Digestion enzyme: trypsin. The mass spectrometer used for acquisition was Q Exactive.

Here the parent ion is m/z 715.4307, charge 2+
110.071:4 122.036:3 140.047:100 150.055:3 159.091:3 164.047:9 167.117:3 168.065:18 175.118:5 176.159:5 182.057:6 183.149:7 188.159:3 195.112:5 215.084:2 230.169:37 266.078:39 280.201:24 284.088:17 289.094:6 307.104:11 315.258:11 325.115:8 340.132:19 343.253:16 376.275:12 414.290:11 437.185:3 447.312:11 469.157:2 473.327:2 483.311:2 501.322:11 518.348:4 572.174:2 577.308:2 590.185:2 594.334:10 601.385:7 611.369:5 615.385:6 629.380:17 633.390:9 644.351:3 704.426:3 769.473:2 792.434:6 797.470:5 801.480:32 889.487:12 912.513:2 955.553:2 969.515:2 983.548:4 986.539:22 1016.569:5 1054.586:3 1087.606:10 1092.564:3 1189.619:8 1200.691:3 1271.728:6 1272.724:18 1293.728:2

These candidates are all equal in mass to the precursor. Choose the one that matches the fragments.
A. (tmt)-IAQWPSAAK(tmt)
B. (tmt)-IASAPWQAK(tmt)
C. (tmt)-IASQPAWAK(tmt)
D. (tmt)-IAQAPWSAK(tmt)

Which one? C, (tmt)-IASQPAWAK(tmt). Matched fragment ions of the b and y series: 10 for A, 9 for B, 14 for C and 8 for D.

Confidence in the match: 99%
Assignments:
159.091 → imm(W)
230.169 → whole tag
315.258 → a1
343.253 → b1
376.275 → y1
414.290 → b2
447.312 → y2
473.327 → a3
483.311 → b3-H2O
501.322 → b3
601.385 → a4
611.369 → b4-H2O
629.380 → b4
633.390 → y3
704.426 → y4
769.473 → a6
797.470 → b6
801.480 → y5
912.513 → y6-NH3
955.553 → a7
983.548 → b7
1016.569 → y7
1054.586 → b8
1087.606 → y8